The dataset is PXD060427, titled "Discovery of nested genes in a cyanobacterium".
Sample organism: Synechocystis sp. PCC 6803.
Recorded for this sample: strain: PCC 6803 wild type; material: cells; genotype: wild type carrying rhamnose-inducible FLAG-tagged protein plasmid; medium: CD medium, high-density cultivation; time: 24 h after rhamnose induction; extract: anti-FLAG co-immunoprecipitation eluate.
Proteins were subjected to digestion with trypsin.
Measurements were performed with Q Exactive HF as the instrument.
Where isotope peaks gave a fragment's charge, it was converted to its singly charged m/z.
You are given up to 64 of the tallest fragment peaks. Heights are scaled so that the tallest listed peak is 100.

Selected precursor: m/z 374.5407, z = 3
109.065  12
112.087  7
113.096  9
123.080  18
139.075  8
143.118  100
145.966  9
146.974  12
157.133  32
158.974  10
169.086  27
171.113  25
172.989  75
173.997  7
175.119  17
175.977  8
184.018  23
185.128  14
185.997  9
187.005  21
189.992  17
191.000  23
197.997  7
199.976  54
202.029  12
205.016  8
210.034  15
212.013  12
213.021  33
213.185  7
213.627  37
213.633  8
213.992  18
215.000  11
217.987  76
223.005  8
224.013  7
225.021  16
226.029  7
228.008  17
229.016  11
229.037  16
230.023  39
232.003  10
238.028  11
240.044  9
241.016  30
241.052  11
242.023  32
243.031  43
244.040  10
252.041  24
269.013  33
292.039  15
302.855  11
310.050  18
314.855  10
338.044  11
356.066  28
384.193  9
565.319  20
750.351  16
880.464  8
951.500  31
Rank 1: GLALSDSFRR (98%)
Modifications: none
Elemental formula: C48H80N16O15
Theoretical neutral mass: 1120.5989 Da
Explained intensity: 18%
Backbone bonds with an ion: 5 of 9
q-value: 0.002
Protein: Photosystem I-associated linker protein CpcL (cpcL, P74625)
Location: 85-94
Observed mass: 1120.600 Da
Matched peaks: R-17 immonium (112.087), a(2) (143.118), b(2) (171.113), y(1) (175.119), y(6)(2+) (384.193), y(4) (565.319), y(6)-17 (750.351), y(7) (880.464), y(8) (951.500)